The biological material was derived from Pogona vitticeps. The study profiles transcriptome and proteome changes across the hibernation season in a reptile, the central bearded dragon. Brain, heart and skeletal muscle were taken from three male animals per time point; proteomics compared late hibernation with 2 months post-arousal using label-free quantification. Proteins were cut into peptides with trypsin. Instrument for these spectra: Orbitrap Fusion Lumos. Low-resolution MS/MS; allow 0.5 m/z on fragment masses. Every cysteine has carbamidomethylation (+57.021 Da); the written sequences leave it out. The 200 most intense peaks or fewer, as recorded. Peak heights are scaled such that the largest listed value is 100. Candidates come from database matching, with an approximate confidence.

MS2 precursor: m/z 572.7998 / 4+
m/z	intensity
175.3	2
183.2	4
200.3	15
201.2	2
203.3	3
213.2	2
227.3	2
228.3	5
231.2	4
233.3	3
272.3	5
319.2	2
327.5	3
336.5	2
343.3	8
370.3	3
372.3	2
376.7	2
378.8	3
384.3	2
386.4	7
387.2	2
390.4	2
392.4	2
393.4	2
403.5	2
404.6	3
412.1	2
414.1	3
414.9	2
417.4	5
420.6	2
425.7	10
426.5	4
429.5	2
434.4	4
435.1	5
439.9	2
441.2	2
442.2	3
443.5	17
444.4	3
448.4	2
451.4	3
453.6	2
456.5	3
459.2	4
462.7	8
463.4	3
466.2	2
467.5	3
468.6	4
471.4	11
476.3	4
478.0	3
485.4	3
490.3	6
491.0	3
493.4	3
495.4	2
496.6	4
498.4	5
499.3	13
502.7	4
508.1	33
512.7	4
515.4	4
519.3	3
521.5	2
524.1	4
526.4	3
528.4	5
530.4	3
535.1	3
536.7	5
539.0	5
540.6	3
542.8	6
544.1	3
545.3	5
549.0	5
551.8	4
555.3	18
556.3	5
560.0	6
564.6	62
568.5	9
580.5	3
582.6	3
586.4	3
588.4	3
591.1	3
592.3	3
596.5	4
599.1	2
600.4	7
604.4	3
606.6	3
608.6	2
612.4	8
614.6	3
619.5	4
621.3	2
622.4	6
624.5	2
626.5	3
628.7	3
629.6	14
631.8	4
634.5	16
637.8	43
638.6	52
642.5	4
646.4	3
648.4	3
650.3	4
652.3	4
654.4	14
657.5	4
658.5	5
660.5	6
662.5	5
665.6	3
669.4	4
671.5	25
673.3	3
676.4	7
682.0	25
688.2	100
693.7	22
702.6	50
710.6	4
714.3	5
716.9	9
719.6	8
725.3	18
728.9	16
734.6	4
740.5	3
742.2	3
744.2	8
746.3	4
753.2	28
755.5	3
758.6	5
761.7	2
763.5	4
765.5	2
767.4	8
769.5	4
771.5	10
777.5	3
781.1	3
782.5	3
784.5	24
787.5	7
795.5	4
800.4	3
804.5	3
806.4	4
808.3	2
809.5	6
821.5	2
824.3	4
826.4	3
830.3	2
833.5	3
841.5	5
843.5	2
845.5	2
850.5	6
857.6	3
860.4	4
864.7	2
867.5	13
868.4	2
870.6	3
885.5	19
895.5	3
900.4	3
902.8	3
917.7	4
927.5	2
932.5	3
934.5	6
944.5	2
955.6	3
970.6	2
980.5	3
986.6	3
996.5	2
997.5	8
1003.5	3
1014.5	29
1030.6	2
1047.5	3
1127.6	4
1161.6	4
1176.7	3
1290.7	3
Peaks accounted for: 343.3 -> y3 +APR; 471.4 -> y4 +K; 634.5 -> y5 +Y; 771.5 -> y6 +H; 1127.6 -> y9 +IEN; 564.6 -> y9^2+; 425.7 -> y10^3+ +F; 753.2 -> y12^2+ +TE; 688.2 -> y17^3+; 228.3 -> b2 +NL; 485.4 -> b4 +TR; 671.5 -> b6 +AD; 784.5 -> b7 +L; 508.1 -> b9^2+ +TE; 1161.6 -> b10 +F; 555.3 -> y9-H2O^2+; 767.4 -> b7-NH3; 443.5 -> b8^2+ or y7^2+; 637.8 -> y10^2+ or b11^2+; 654.4 -> b6-NH3 or y16^3+; 693.7 -> b12-H2O^2+ or y11-H2O^2+; 702.6 -> y11^2+ or b12^2+; 885.5 -> y7 or b8; 1014.5 -> y8 or b9; 568.5 -> parent-H2O^4+
Peptide matches: {"NLTRADLTEFIENHYKAPR": "99%"}
Modifications: none | Chemical formula: C101H158N30O31 | Monoisotopic mass: 2287.1709 Da | Precursor mass error: -0.4 ppm | Bonds covered: 10 of 18 | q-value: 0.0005 | From protein: Cytochrome b-c1 complex subunit 1, mitochondrial (UQCRC1, A0A6J0TZD8) | Position in protein: 212-230 | Species: Pogona vitticeps | Precursor neutral mass: 2287.170 Da